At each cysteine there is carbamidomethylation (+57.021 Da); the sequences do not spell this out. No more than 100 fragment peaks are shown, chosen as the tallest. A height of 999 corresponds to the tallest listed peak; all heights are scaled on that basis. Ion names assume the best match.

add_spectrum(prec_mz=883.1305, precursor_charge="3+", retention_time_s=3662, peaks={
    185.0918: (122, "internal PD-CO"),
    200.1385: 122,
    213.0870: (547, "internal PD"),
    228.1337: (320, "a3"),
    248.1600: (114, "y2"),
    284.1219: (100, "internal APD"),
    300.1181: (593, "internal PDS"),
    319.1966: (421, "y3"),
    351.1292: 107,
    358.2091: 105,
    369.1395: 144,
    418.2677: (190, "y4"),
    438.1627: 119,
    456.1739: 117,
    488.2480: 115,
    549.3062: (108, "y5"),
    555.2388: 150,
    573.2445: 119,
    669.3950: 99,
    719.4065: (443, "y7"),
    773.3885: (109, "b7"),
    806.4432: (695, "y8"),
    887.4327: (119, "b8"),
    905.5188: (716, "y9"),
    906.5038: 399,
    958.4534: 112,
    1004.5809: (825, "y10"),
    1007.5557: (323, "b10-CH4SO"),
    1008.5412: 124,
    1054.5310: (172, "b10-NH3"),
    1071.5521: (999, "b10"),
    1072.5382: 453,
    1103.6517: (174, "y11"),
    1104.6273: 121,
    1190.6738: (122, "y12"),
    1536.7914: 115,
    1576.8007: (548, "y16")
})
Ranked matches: {"TGPM(+15.99)KEINLAPDSSSVVVSGLMVATK": "99%"}
Chemical formula: C113H195N29O39S2
Error: +3.3 ppm
Matched intensity: 75%
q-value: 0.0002
Precursor neutral mass: 2646.370 Da
Residues whose order the peaks leave open: T1-I7, L9-A10, P11-S14, G20-L21, T25-K26

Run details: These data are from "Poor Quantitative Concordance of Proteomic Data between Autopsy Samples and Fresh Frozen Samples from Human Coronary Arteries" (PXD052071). The sample comes from Homo sapiens. Recorded for this sample: material: left anterior descending coronary artery, distal segment. Peptides were generated by digestion with trypsin. Instrument and fragmentation method: Q Exactive HF, HCD.